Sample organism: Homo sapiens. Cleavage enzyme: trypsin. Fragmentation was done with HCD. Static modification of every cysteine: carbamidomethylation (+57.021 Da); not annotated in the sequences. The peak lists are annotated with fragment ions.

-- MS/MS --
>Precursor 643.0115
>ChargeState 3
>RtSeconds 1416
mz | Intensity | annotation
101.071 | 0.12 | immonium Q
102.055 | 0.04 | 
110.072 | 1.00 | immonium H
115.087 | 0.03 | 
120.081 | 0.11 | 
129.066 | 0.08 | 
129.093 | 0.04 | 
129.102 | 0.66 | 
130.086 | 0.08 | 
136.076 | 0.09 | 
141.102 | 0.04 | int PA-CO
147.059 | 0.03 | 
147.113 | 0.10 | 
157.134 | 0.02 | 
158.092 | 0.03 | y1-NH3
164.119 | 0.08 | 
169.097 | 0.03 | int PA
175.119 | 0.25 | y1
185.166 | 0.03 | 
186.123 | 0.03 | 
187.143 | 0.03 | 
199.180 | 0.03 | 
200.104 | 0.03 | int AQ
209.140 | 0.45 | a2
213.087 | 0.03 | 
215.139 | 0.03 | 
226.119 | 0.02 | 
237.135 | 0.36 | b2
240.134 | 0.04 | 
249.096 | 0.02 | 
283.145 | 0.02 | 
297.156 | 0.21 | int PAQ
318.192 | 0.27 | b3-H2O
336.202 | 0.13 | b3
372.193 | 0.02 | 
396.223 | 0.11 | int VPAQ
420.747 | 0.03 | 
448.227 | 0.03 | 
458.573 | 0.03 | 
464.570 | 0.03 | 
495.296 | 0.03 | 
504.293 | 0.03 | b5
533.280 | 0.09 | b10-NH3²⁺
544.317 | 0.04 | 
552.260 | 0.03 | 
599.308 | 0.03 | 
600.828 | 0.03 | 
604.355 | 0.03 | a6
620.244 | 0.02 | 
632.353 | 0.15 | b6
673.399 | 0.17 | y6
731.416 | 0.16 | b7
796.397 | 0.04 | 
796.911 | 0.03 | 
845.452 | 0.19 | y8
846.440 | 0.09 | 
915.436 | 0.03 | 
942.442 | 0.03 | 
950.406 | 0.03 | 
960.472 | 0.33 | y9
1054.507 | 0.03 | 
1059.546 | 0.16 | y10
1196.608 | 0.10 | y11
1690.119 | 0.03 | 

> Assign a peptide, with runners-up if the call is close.
HVVPAQVHVN(deam)GDAALKDR
Reliability: very high

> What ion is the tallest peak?
Peak at m/z 110.072, assigned immonium H: the immonium ion of histidine.

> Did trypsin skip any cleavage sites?
1, C-terminal to K16.